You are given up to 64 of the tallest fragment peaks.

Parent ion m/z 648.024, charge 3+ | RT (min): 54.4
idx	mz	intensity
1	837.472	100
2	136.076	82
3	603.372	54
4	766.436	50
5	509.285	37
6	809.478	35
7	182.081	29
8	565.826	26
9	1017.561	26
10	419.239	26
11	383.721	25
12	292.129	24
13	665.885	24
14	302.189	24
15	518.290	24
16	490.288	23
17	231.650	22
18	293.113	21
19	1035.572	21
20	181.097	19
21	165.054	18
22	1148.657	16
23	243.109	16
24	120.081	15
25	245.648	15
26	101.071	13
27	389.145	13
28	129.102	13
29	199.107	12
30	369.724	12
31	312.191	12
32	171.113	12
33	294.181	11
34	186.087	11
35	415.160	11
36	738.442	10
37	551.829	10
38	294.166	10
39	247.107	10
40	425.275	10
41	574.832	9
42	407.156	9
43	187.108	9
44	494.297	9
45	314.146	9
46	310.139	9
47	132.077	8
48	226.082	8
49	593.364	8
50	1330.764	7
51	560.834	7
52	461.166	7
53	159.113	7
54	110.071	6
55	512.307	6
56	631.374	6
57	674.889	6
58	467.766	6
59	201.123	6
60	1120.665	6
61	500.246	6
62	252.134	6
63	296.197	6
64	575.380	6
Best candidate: RHPVLYAPTILSVANQY
P(correct): 99%
PTMs: none | Formula: C90H140N24O24 | Calculated monoisotopic mass: 1941.0472 Da | Matched intensity: 83% | Termini: one end was not made by the enzyme
Ion assignments:
101.071 → Q immonium
110.071 → H immonium
136.076 → Y immonium
171.113 → internal VA
181.097 → internal PT-H2O
182.081 → y1
186.087 → internal AN
187.108 → b3-H2O++
199.107 → internal PT
201.123 → internal LS
243.109 → internal NQ
245.648 → b4++
292.129 → y2-H2O
293.113 → y2-NH3
294.166 → b2
294.181 → internal PTI-H2O
302.189 → b5++
310.139 → y2
312.191 → internal PTI
314.146 → internal ANQ
383.721 → b6++
407.156 → y3-NH3
419.239 → b7++
425.275 → internal PTIL
467.766 → b8++
490.288 → b4
509.285 → b9-H2O++
512.307 → internal PTILS
518.290 → b9++
565.826 → b10-H2O++
574.832 → b10++
575.380 → a5
603.372 → b5
631.374 → b11++
665.885 → b12-H2O++
674.889 → b12++
738.442 → a6
766.436 → b6
809.478 → a7
837.472 → b7
1017.561 → b9-H2O
1035.572 → b9
1120.665 → a10
1148.657 → b10
1330.764 → b12-H2O

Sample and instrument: Protein digestion was performed with trypsin. The data come from Q Exactive HF-X.